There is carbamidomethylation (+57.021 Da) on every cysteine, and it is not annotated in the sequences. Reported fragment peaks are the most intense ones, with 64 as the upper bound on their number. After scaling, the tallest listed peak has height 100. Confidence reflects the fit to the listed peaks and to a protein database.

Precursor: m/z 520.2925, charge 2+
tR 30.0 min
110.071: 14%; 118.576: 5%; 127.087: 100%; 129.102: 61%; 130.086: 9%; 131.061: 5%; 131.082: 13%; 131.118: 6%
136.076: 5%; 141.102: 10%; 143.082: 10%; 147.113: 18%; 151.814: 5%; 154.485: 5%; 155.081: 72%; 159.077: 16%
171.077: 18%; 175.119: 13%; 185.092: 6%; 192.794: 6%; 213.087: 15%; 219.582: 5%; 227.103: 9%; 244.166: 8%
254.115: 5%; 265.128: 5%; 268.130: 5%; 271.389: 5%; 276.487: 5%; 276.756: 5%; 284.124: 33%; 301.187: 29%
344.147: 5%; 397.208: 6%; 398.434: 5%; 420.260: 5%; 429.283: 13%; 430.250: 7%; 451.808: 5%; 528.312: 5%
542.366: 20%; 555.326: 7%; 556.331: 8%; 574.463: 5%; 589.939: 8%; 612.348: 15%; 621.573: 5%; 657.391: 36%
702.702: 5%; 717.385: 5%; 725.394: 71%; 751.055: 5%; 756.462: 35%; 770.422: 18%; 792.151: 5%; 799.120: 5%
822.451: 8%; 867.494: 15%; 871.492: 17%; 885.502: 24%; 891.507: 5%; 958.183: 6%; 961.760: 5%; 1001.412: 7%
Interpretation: GPEVDIKGPK (confidence 85%)
Mods: none | Calculated monoisotopic mass: 1038.5710 Da | Precursor mass error: -0.5 ppm | Backbone bonds with an ion: 8 of 9 | Neutral mass: 1038.570 Da
Ion assignments:
m/z 127.087: a2
m/z 129.102: y1-H2O
m/z 130.086: y1-NH3
m/z 147.113: y1
m/z 155.081: b2
m/z 227.103: PE internal
m/z 244.166: y2
m/z 284.124: b3
m/z 301.187: y3
m/z 344.147: EVD internal
m/z 429.283: y4
m/z 542.366: y5
m/z 657.391: y6
m/z 756.462: y7
m/z 867.494: y8-H2O
m/z 885.502: y8

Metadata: The biological source of the sample is Homo sapiens. Conditions of this sample: clinical group: histologically normal; time: adult; material: rectum; extract: basic reversed-phase peptide fractionation; method: basic reversed-phase fractionation, LTQ Orbitrap Elite; fraction: 18. The proteins had been digested by trypsin. Acquired with HCD fragmentation.